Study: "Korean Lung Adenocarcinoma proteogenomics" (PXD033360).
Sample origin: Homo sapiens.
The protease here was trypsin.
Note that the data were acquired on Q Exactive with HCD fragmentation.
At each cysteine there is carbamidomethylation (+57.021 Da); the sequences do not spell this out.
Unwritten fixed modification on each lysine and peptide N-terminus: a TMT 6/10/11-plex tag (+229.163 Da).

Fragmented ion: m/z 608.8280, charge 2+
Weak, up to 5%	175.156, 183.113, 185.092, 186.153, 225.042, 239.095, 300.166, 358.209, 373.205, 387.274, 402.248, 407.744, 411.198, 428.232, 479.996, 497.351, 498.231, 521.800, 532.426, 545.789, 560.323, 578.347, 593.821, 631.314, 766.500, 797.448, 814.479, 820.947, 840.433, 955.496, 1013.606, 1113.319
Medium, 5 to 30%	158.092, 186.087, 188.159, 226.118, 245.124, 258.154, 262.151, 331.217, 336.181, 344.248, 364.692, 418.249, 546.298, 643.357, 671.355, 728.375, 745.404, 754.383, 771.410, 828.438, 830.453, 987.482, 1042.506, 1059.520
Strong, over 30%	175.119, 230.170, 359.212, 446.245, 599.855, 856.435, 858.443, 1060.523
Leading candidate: ESPQGQVSR (very high, 99%)
Modified residues: only the fixed ones
Chemical formula: C47[13C]4H86N15[15N]O18
Error: +0.3 ppm
Species: Homo sapiens
Peptide ends: one end was not made by the enzyme
Assigned peaks:
| m/z | ion |
|---|---|
| 158.092 | y(1)-NH3 |
| 175.119 | y(1) |
| 185.092 | int SP |
| 186.087 | int QG |
| 226.118 | int PQ |
| 230.170 | cleaved tag |
| 245.124 | y(2)-NH3 |
| 262.151 | y(2) |
| 331.217 | a(1) |
| 359.212 | b(1) |
| 411.198 | int PQGQ |
| 418.249 | a(2) |
| 428.232 | b(2)-H2O |
| 446.245 | b(2) |
| 546.298 | y(5) |
| 643.357 | a(4) |
| 671.355 | b(4) |
| 728.375 | b(5) |
| 754.383 | y(7)-NH3 |
| 771.410 | y(7) |
| 828.438 | a(6) |
| 840.433 | y(8)-H2O |
| 856.435 | b(6) |
| 858.443 | y(8) |
| 955.496 | b(7) |